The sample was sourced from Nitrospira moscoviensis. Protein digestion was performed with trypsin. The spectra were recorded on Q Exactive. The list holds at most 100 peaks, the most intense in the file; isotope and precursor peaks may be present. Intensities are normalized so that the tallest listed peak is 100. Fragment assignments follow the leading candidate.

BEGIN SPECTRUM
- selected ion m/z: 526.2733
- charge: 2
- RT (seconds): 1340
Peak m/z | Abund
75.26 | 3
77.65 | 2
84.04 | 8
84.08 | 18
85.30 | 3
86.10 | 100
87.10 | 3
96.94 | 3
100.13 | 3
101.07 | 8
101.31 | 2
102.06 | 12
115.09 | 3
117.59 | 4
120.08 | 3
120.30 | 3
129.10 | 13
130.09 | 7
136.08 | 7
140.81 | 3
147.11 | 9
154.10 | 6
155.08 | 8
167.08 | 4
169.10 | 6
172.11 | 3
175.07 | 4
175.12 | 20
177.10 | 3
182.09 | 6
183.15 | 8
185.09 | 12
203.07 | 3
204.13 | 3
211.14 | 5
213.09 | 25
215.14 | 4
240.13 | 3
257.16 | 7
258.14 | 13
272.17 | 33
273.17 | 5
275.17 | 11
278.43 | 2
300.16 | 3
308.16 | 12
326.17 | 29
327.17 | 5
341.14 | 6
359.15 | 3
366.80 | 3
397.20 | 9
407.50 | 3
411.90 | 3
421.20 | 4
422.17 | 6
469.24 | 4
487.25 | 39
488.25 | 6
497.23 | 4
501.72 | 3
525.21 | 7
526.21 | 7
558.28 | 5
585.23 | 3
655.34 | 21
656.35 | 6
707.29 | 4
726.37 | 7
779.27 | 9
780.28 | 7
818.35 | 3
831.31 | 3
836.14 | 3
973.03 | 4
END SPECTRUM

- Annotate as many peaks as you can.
  - y1 +K, 147.11
- y2 +Q, 275.17
- y4 +PD, 487.25
- y5 +A, 558.28
- y6 +P, 655.34
- y7 +A, 726.37
- b2 +DP, 213.09
- b3 +L, 326.17
- b4 +A, 397.20
- y1-H2O, 129.10
- y1-NH3, 130.09
- y2-H2O, 257.16
- y2-NH3, 258.14
- y4-H2O, 469.24
- b3-H2O, 308.16
- a2, 185.09
- int. AP, 169.10
- int. PL-CO, 183.15
- int. PL, 211.14
- int. APA, 240.13
- int. PDQ, 341.14
- immonium Q-NH3, 84.04
- immonium K-NH3, 84.08
- immonium L/I, 86.10
- immonium Q, 101.07
- immonium L/I isotope, 87.10
- b3 isotope, 327.17
- y4 isotope, 488.25
- y6 isotope, 656.35

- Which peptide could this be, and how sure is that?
  DPLAPAPDQK
P(correct): 99%